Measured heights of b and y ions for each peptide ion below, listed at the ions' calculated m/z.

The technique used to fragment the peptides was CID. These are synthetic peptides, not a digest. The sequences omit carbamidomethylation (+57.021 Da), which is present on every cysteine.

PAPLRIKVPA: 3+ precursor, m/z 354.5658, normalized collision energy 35
169.097=9 b2
187.108=15 y2
286.176=3 y3
324.713=13 b6^2
388.761=3 b7^2
438.295=9 b8^2
447.300=100 y8^2
482.819=17 y9^2

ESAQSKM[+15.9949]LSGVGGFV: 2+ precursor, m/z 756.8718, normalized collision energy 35
217.082=2 b2
265.155=11 y2
288.119=2 b3
322.176=3 y3
379.198=28 y4
389.674=2 b7^2
416.178=9 b4
478.266=7 y5
489.732=2 b9^2
503.210=4 b5
505.771=7 y10^2
518.242=3 b10^2
535.287=24 y6
549.287=6 y11^2
567.777=8 b11^2
596.287=8 b12^2
613.316=10 y12^2
622.320=38 y7
624.798=22 b13^2
631.305=7 b6
648.834=15 y13^2
692.350=3 y14^2
698.332=85 b14^2
735.404=12 y8
778.340=6 b7
882.439=9 y9
891.424=32 b8
978.456=39 b9
1010.534=12 y10
1035.478=10 b10
1097.566=27 y11
1134.546=100 b11
1191.567=12 b12
1225.625=2 y12
1248.589=15 b13
1296.662=1 y13

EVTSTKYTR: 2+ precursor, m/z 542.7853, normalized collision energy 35
175.119=2 y1
229.118=7 b2
276.167=7 y2
284.166=3 y4^2
330.166=1 b3
334.690=2 y5^2
378.206=9 y6^2
405.206=3 b7^2
417.198=7 b4
428.730=100 y7^2
439.230=35 y3
455.729=10 b8^2
478.264=35 y8^2
518.246=15 b5
567.325=21 y4
646.341=3 b6
668.373=24 y5
755.405=25 y6
809.404=2 b7
856.452=53 y7
910.452=3 b8
955.521=3 y8

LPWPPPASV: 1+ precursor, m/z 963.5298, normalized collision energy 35
373.208=4 y4
470.261=26 y5
494.276=1 b4
567.314=100 y6
753.393=31 y7
759.419=4 b7
846.451=4 b8

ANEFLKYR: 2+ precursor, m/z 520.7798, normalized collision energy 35
175.119=24 y1
186.087=20 b2
290.184=3 y4^2
315.130=24 b3
338.182=79 y2
352.192=2 b6^2
363.719=14 y5^2
428.240=62 y6^2
433.724=10 b7^2
462.198=24 b4
466.277=78 y3
485.261=70 y7^2
575.282=18 b5
579.361=85 y4
703.377=6 b6
726.430=100 y5
855.472=55 y6
866.441=16 b7
969.515=2 y7

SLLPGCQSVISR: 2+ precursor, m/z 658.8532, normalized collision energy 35
201.123=2 b2
262.151=1 y2
314.207=5 b3
375.235=2 y3
502.253=100 y9^2
558.795=25 y10^2
942.471=1 b9
1003.499=29 y9
1055.555=1 b10

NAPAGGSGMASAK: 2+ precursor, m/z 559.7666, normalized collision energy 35
186.087=2 b2
467.227=100 y11^2
502.745=1 y12^2
708.334=2 y8
765.356=3 y9
836.393=1 y10
933.446=15 y11

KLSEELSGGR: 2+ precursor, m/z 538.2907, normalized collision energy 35
242.186=10 b2
289.162=4 y3
329.218=3 b3
376.194=15 y4
394.213=2 b7^2
458.261=6 b4
474.243=1 y9^2
489.278=20 y5
587.304=4 b5
618.321=22 y6
700.388=5 b6
747.363=15 y7
787.420=2 b7
834.395=100 y8
901.463=2 b9
947.479=57 y9

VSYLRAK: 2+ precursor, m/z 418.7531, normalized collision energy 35
147.113=2 y1
187.108=25 b2
218.150=2 y2
325.703=64 y5^2
345.700=8 b6^2
350.171=4 b3
369.219=78 y6^2
374.251=24 y3
463.255=2 b4
487.335=33 y4
619.356=5 b5
650.398=100 y5
690.393=12 b6
737.430=42 y6

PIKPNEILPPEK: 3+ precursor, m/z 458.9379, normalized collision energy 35
147.113=3 y1
211.144=7 b2
235.634=9 y4^2
276.155=4 y2
292.176=6 y5^2
339.239=4 b3
340.192=10 b6^2
373.208=14 y3
396.734=56 b7^2
436.292=4 b4
453.276=24 b8^2
470.261=100 y4
501.803=5 b9^2
518.787=5 y9^2
550.335=6 b5
583.345=85 y5
614.850=7 b11^2
639.377=34 y11^2
679.377=12 b6
696.429=15 y6
792.461=21 b7
825.472=2 y7
905.545=15 b8
1036.567=5 y9

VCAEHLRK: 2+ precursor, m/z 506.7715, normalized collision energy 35
147.113=2 y1
260.106=25 b2
277.182=3 y4^2
303.214=12 y2
331.143=9 b3
341.703=26 y5^2
377.222=15 y6^2
416.298=22 y3
433.719=25 b7^2
457.237=74 y7^2
460.186=16 b4
553.357=47 y4
597.245=11 b5
682.399=28 y5
710.329=13 b6
753.437=100 y6
866.430=14 b7
913.467=4 y7

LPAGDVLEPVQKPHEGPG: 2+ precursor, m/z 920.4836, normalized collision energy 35
454.230=6 b5
496.215=4 y5
523.275=2 y10^2
553.298=9 b6
593.268=19 y6
666.382=7 b7
693.872=3 y13^2
721.363=10 y7
741.409=4 b14^2
751.386=1 y14^2
779.897=7 y15^2
795.425=30 b8
805.930=16 b15^2
815.415=5 y16^2
834.441=17 b16^2
849.421=5 y8
863.942=13 y17^2
882.968=2 b17^2
892.477=1 b9
948.490=2 y9
991.546=5 b10
1045.542=100 y10
1119.604=7 b11
1174.585=18 y11
1247.699=8 b12
1287.669=19 y12
1386.738=6 y13
1481.811=3 b14
1558.786=1 y15
1629.823=2 y16